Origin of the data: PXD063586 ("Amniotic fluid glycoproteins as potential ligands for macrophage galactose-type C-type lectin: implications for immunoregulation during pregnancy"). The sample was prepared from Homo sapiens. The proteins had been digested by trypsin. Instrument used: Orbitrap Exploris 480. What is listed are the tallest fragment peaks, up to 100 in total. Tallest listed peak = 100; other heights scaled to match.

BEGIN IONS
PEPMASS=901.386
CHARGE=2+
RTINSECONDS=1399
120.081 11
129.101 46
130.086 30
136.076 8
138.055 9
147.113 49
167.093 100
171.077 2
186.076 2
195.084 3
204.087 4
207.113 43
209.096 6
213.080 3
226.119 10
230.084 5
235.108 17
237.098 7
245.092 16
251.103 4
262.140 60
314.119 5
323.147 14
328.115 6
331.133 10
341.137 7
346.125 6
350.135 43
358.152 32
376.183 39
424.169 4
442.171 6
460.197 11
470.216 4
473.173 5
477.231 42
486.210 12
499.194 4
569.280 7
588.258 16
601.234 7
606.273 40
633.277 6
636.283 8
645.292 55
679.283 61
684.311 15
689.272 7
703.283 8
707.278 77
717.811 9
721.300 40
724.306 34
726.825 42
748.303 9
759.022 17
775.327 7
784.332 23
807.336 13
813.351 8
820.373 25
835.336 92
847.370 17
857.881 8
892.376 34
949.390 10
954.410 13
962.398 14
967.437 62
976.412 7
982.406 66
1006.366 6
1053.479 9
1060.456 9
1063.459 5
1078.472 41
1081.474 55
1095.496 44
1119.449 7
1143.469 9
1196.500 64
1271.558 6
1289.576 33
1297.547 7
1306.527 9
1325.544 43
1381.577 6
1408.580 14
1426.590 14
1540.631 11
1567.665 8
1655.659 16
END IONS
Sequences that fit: {"SFDYH(cam)QFVDETNDK": 0.90}
Mods: carbamidomethylation on H5
Formula: C79H108N20O29
Monoisotopic mass: 1800.7591 Da
Share of listed intensity explained: 78%
Bonds covered: 12 of 13
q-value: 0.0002
Organism: Homo sapiens
Marked peaks:
mz,ion
120.081,imm. F
129.101,y1-H2O
130.086,y1-NH3
136.076,imm. Y
147.113,y1
207.113,a2
235.108,b2
262.140,y2
323.147,int. H(cam)Q
328.115,int. DET-H2O
346.125,int. DET
350.135,b3
358.152,int. YH(cam)
376.183,y3
470.216,int. H(cam)QF
477.231,y4
486.210,int. YH(cam)Q
569.280,int. H(cam)QFV
588.258,y5-H2O
601.234,int. DYH(cam)Q
606.273,y5
633.277,int. YH(cam)QF
636.283,y10-H2O^2
645.292,y10^2
679.283,a5
689.272,b5-H2O
703.283,y6-H2O
707.278,b5
721.300,y6
726.825,y11^2
775.327,y12-H2O^2
784.332,y12^2
820.373,y7
835.336,b6
892.376,parent-H2O^2
954.410,a7
967.437,y8
982.406,b7
1053.479,a8
1063.459,b8-H2O
1078.472,y9-NH3
1081.474,b8
1095.496,y9
1196.500,b9
1271.558,y10-H2O
1289.576,y10
1297.547,a10
1325.544,b10
1408.580,b11-H2O
1426.590,b11
1540.631,b12
1567.665,y12
1655.659,b13